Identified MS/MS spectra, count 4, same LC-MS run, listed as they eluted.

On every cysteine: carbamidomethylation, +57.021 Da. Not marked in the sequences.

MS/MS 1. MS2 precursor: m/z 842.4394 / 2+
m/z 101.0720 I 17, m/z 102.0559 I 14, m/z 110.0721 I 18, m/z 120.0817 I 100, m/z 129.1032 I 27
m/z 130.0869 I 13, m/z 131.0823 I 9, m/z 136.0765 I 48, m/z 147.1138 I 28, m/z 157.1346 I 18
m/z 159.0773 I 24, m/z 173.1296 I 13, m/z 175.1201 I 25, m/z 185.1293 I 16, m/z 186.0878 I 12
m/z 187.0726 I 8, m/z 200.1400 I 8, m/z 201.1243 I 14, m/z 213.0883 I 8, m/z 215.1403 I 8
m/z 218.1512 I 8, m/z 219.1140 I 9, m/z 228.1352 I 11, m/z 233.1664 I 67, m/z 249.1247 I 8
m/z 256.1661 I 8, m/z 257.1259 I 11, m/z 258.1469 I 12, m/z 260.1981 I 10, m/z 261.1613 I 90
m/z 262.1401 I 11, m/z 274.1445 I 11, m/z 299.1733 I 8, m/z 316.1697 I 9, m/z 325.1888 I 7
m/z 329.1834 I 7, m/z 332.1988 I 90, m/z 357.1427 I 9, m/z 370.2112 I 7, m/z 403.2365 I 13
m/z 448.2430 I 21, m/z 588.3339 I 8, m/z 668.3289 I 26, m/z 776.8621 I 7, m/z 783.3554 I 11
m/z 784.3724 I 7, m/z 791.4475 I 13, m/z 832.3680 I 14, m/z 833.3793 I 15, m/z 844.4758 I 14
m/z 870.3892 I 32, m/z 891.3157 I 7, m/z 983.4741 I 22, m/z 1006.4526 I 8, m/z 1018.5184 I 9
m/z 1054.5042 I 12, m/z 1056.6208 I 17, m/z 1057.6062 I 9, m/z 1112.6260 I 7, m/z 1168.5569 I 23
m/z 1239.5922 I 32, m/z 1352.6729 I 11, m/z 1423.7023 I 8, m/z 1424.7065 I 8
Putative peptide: LFAIANALSDGYSVDK
Assignment confidence: high
Next best: none found
Calculated mass: 1682.8516 Da | Precursor mass error: +7.5 ppm | Bond coverage: 12 of 15 | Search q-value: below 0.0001
Fragment matches:
m/z 101.0720 I 17 (n/a), m/z 102.0559 I 14 (n/a), m/z 110.0721 I 18 (n/a), m/z 120.0817 I 100 (imm(F)), m/z 129.1032 I 27 (y1-H2O)
m/z 130.0869 I 13 (y1-NH3), m/z 131.0823 I 9 (n/a), m/z 136.0765 I 48 (imm(Y)), m/z 147.1138 I 28 (y1), m/z 157.1346 I 18 (int(AI-CO))
m/z 159.0773 I 24 (n/a), m/z 173.1296 I 13 (int(LS-CO)), m/z 175.1201 I 25 (n/a), m/z 185.1293 I 16 (int(AI)), m/z 186.0878 I 12 (int(AN))
m/z 187.0726 I 8 (n/a), m/z 200.1400 I 8 (n/a), m/z 201.1243 I 14 (int(LS)), m/z 213.0883 I 8 (n/a), m/z 215.1403 I 8 (n/a)
m/z 218.1512 I 8 (n/a), m/z 219.1140 I 9 (int(FA)), m/z 228.1352 I 11 (n/a), m/z 233.1664 I 67 (a2), m/z 249.1247 I 8 (n/a)
m/z 256.1661 I 8 (int(AIA)), m/z 257.1259 I 11 (int(ANA)), m/z 258.1469 I 12 (n/a), m/z 260.1981 I 10 (n/a), m/z 261.1613 I 90 (b2)
m/z 262.1401 I 11 (y2), m/z 274.1445 I 11 (n/a), m/z 299.1733 I 8 (int(IAN)), m/z 316.1697 I 9 (n/a), m/z 325.1888 I 7 (n/a)
m/z 329.1834 I 7 (n/a), m/z 332.1988 I 90 (b3), m/z 357.1427 I 9 (n/a), m/z 370.2112 I 7 (int(AIAN)), m/z 403.2365 I 13 (int(FAIA))
m/z 448.2430 I 21 (y4), m/z 588.3339 I 8 (n/a), m/z 668.3289 I 26 (y6), m/z 776.8621 I 7 (n/a), m/z 783.3554 I 11 (y7)
m/z 784.3724 I 7 (n/a), m/z 791.4475 I 13 (n/a), m/z 832.3680 I 14 (n/a), m/z 833.3793 I 15 (n/a), m/z 844.4758 I 14 (n/a)
m/z 870.3892 I 32 (y8), m/z 891.3157 I 7 (n/a), m/z 983.4741 I 22 (y9), m/z 1006.4526 I 8 (n/a), m/z 1018.5184 I 9 (n/a)
m/z 1054.5042 I 12 (y10), m/z 1056.6208 I 17 (n/a), m/z 1057.6062 I 9 (n/a), m/z 1112.6260 I 7 (n/a), m/z 1168.5569 I 23 (y11)
m/z 1239.5922 I 32 (y12), m/z 1352.6729 I 11 (y13), m/z 1423.7023 I 8 (y14), m/z 1424.7065 I 8 (y14+i)

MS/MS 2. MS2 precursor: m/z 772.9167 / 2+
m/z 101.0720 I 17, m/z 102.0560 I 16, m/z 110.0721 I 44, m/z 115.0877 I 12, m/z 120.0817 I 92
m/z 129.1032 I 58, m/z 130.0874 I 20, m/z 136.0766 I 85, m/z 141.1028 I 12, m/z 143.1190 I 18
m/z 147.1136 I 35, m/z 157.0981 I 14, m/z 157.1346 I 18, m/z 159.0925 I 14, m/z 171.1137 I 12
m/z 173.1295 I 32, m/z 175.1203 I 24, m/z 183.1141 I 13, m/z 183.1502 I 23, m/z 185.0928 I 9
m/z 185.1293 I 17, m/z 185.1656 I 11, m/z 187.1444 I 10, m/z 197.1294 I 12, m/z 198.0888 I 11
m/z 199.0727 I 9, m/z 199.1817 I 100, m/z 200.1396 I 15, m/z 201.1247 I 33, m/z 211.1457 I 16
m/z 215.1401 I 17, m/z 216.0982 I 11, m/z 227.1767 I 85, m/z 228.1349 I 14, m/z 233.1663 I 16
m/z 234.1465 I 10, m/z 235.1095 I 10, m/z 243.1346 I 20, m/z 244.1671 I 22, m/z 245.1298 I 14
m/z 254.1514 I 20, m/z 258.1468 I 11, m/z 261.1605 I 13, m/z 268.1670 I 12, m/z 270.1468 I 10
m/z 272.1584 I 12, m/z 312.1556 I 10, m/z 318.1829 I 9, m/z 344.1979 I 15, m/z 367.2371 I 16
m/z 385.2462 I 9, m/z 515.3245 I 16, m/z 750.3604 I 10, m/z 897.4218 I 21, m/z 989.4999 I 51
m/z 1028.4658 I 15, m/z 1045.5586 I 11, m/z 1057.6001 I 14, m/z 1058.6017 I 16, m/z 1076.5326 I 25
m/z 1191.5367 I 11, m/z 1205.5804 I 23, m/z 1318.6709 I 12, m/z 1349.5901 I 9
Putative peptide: LLIESPGFNNWVR
Assignment confidence: fairly high
Next best: none found
Calculated mass: 1543.8147 Da | Precursor mass error: +2.7 ppm | Bond coverage: 5 of 12 | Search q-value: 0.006
Fragment matches:
m/z 101.0720 I 17 (n/a), m/z 102.0560 I 16 (imm(E)), m/z 110.0721 I 44 (n/a), m/z 115.0877 I 12 (n/a), m/z 120.0817 I 92 (imm(F))
m/z 129.1032 I 58 (n/a), m/z 130.0874 I 20 (n/a), m/z 136.0766 I 85 (n/a), m/z 141.1028 I 12 (n/a), m/z 143.1190 I 18 (n/a)
m/z 147.1136 I 35 (n/a), m/z 157.0981 I 14 (n/a), m/z 157.1346 I 18 (n/a), m/z 159.0925 I 14 (imm(W)), m/z 171.1137 I 12 (n/a)
m/z 173.1295 I 32 (n/a), m/z 175.1203 I 24 (y1), m/z 183.1141 I 13 (n/a), m/z 183.1502 I 23 (n/a), m/z 185.0928 I 9 (n/a)
m/z 185.1293 I 17 (n/a), m/z 185.1656 I 11 (n/a), m/z 187.1444 I 10 (n/a), m/z 197.1294 I 12 (n/a), m/z 198.0888 I 11 (n/a)
m/z 199.0727 I 9 (n/a), m/z 199.1817 I 100 (a2), m/z 200.1396 I 15 (n/a), m/z 201.1247 I 33 (n/a), m/z 211.1457 I 16 (n/a)
m/z 215.1401 I 17 (n/a), m/z 216.0982 I 11 (n/a), m/z 227.1767 I 85 (b2), m/z 228.1349 I 14 (n/a), m/z 233.1663 I 16 (n/a)
m/z 234.1465 I 10 (n/a), m/z 235.1095 I 10 (n/a), m/z 243.1346 I 20 (n/a), m/z 244.1671 I 22 (n/a), m/z 245.1298 I 14 (n/a)
m/z 254.1514 I 20 (n/a), m/z 258.1468 I 11 (n/a), m/z 261.1605 I 13 (n/a), m/z 268.1670 I 12 (n/a), m/z 270.1468 I 10 (n/a)
m/z 272.1584 I 12 (n/a), m/z 312.1556 I 10 (n/a), m/z 318.1829 I 9 (n/a), m/z 344.1979 I 15 (n/a), m/z 367.2371 I 16 (n/a)
m/z 385.2462 I 9 (n/a), m/z 515.3245 I 16 (n/a), m/z 750.3604 I 10 (n/a), m/z 897.4218 I 21 (n/a), m/z 989.4999 I 51 (y8)
m/z 1028.4658 I 15 (n/a), m/z 1045.5586 I 11 (n/a), m/z 1057.6001 I 14 (n/a), m/z 1058.6017 I 16 (n/a), m/z 1076.5326 I 25 (y9)
m/z 1191.5367 I 11 (n/a), m/z 1205.5804 I 23 (y10), m/z 1318.6709 I 12 (y11), m/z 1349.5901 I 9 (n/a)

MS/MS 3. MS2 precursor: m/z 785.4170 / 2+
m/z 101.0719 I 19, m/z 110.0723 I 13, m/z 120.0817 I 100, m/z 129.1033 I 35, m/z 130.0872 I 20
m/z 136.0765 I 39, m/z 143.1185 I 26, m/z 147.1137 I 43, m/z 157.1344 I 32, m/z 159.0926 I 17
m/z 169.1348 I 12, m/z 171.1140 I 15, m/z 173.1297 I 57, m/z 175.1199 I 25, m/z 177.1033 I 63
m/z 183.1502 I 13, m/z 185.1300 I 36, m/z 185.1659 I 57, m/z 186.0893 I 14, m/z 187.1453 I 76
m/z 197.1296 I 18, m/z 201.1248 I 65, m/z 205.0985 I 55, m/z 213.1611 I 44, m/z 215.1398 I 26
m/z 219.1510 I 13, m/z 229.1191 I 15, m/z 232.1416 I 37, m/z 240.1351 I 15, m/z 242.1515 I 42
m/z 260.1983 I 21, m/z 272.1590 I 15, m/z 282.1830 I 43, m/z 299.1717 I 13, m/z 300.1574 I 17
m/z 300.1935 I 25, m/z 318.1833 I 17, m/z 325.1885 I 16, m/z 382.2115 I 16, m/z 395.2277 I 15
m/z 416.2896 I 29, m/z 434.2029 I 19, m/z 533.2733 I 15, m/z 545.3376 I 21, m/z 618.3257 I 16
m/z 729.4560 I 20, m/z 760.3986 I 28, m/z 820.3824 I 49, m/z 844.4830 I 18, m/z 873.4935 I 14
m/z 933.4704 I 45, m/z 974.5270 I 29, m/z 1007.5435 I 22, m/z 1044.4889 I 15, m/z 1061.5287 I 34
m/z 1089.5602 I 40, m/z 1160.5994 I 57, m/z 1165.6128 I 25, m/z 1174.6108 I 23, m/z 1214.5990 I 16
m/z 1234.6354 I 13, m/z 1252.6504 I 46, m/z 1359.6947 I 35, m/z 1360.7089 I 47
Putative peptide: GFISGTYDAIEGVIK
Assignment confidence: high
Next best: none found
Calculated mass: 1568.8086 Da | Precursor mass error: +6.9 ppm | Bond coverage: 10 of 14 | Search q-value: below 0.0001
Fragment matches:
m/z 101.0719 I 19 (n/a), m/z 110.0723 I 13 (n/a), m/z 120.0817 I 100 (imm(F)), m/z 129.1033 I 35 (y1-H2O), m/z 130.0872 I 20 (y1-NH3)
m/z 136.0765 I 39 (imm(Y)), m/z 143.1185 I 26 (n/a), m/z 147.1137 I 43 (y1), m/z 157.1344 I 32 (n/a), m/z 159.0926 I 17 (n/a)
m/z 169.1348 I 12 (n/a), m/z 171.1140 I 15 (n/a), m/z 173.1297 I 57 (n/a), m/z 175.1199 I 25 (n/a), m/z 177.1033 I 63 (a2)
m/z 183.1502 I 13 (n/a), m/z 185.1300 I 36 (n/a), m/z 185.1659 I 57 (n/a), m/z 186.0893 I 14 (n/a), m/z 187.1453 I 76 (n/a)
m/z 197.1296 I 18 (n/a), m/z 201.1248 I 65 (n/a), m/z 205.0985 I 55 (b2), m/z 213.1611 I 44 (n/a), m/z 215.1398 I 26 (n/a)
m/z 219.1510 I 13 (n/a), m/z 229.1191 I 15 (n/a), m/z 232.1416 I 37 (n/a), m/z 240.1351 I 15 (n/a), m/z 242.1515 I 42 (n/a)
m/z 260.1983 I 21 (y2), m/z 272.1590 I 15 (n/a), m/z 282.1830 I 43 (n/a), m/z 299.1717 I 13 (n/a), m/z 300.1574 I 17 (int(DAI))
m/z 300.1935 I 25 (n/a), m/z 318.1833 I 17 (b3), m/z 325.1885 I 16 (n/a), m/z 382.2115 I 16 (n/a), m/z 395.2277 I 15 (n/a)
m/z 416.2896 I 29 (y4), m/z 434.2029 I 19 (n/a), m/z 533.2733 I 15 (n/a), m/z 545.3376 I 21 (y5), m/z 618.3257 I 16 (n/a)
m/z 729.4560 I 20 (y7), m/z 760.3986 I 28 (n/a), m/z 820.3824 I 49 (n/a), m/z 844.4830 I 18 (y8), m/z 873.4935 I 14 (n/a)
m/z 933.4704 I 45 (n/a), m/z 974.5270 I 29 (n/a), m/z 1007.5435 I 22 (y9), m/z 1044.4889 I 15 (n/a), m/z 1061.5287 I 34 (n/a)
m/z 1089.5602 I 40 (n/a), m/z 1160.5994 I 57 (n/a), m/z 1165.6128 I 25 (y11), m/z 1174.6108 I 23 (n/a), m/z 1214.5990 I 16 (n/a)
m/z 1234.6354 I 13 (y12-H2O), m/z 1252.6504 I 46 (y12), m/z 1359.6947 I 35 (n/a), m/z 1360.7089 I 47 (n/a)

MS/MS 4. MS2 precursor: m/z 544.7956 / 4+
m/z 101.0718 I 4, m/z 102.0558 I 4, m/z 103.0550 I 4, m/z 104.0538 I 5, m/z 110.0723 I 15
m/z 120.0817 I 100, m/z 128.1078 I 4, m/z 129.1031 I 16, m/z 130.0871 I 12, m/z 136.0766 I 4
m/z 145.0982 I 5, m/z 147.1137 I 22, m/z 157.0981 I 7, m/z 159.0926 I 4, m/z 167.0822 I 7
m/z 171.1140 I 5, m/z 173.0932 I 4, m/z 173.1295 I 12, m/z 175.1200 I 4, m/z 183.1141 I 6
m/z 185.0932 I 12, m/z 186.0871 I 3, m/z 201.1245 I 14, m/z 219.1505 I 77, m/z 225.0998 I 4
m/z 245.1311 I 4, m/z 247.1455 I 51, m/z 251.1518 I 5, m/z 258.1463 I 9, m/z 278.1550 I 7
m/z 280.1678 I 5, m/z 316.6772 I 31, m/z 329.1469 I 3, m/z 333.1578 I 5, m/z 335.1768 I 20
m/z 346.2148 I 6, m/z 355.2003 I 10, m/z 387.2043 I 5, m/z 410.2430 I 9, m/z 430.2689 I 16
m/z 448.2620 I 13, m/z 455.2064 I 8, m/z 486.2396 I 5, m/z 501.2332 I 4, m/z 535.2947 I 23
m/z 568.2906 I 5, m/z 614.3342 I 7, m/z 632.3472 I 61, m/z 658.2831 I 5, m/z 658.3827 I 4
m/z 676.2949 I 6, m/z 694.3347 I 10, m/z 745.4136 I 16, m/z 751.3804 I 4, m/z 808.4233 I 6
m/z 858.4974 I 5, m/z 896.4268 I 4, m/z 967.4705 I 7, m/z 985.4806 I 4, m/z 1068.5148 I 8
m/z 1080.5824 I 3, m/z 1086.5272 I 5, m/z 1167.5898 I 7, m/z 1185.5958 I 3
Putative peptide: FVVTANDVIHSFTIPSLGMK
Assignment confidence: high
Next best: none found
Calculated mass: 2175.1398 Da | Precursor mass error: +6.2 ppm | Bond coverage: 10 of 19 | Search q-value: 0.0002
Fragment matches:
m/z 101.0718 I 4 (n/a), m/z 102.0558 I 4 (n/a), m/z 103.0550 I 4 (n/a), m/z 104.0538 I 5 (imm(M)), m/z 110.0723 I 15 (imm(H))
m/z 120.0817 I 100 (imm(F)), m/z 128.1078 I 4 (n/a), m/z 129.1031 I 16 (y1-H2O), m/z 130.0871 I 12 (y1-NH3), m/z 136.0766 I 4 (n/a)
m/z 145.0982 I 5 (int(TA-CO)), m/z 147.1137 I 22 (y1), m/z 157.0981 I 7 (int(PS-CO)), m/z 159.0926 I 4 (n/a), m/z 167.0822 I 7 (int(PS-H2O))
m/z 171.1140 I 5 (int(LG)), m/z 173.0932 I 4 (int(TA)), m/z 173.1295 I 12 (int(VT-CO)), m/z 175.1200 I 4 (n/a), m/z 183.1141 I 6 (int(VT-H2O))
m/z 185.0932 I 12 (int(PS)), m/z 186.0871 I 3 (int(AN)), m/z 201.1245 I 14 (int(VT)), m/z 219.1505 I 77 (a2), m/z 225.0998 I 4 (int(HS))
m/z 245.1311 I 4 (n/a), m/z 247.1455 I 51 (b2), m/z 251.1518 I 5 (int(IH)), m/z 258.1463 I 9 (int(SLG)), m/z 278.1550 I 7 (y2)
m/z 280.1678 I 5 (n/a), m/z 316.6772 I 31 (y6²⁺), m/z 329.1469 I 3 (int(NDV)), m/z 333.1578 I 5 (n/a), m/z 335.1768 I 20 (y3)
m/z 346.2148 I 6 (b3), m/z 355.2003 I 10 (int(PSLG)), m/z 387.2043 I 5 (n/a), m/z 410.2430 I 9 (n/a), m/z 430.2689 I 16 (n/a)
m/z 448.2620 I 13 (y4), m/z 455.2064 I 8 (n/a), m/z 486.2396 I 5 (int(PSLGM)), m/z 501.2332 I 4 (n/a), m/z 535.2947 I 23 (y5)
m/z 568.2906 I 5 (n/a), m/z 614.3342 I 7 (b6-H2O), m/z 632.3472 I 61 (b6), m/z 658.2831 I 5 (n/a), m/z 658.3827 I 4 (n/a)
m/z 676.2949 I 6 (n/a), m/z 694.3347 I 10 (n/a), m/z 745.4136 I 16 (n/a), m/z 751.3804 I 4 (n/a), m/z 808.4233 I 6 (n/a)
m/z 858.4974 I 5 (n/a), m/z 896.4268 I 4 (n/a), m/z 967.4705 I 7 (n/a), m/z 985.4806 I 4 (n/a), m/z 1068.5148 I 8 (n/a)
m/z 1080.5824 I 3 (y10), m/z 1086.5272 I 5 (n/a), m/z 1167.5898 I 7 (n/a), m/z 1185.5958 I 3 (n/a)

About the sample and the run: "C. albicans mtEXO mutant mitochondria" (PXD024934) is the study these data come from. The material is from Candida albicans. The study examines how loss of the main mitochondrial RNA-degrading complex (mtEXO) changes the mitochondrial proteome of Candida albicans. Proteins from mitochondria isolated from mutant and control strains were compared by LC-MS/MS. Recorded for this sample: material: isolated mitochondria; extract: FASP trypsin digest. Protease used: trypsin. Fragmentation by HCD; spectra measured on LTQ Orbitrap Elite.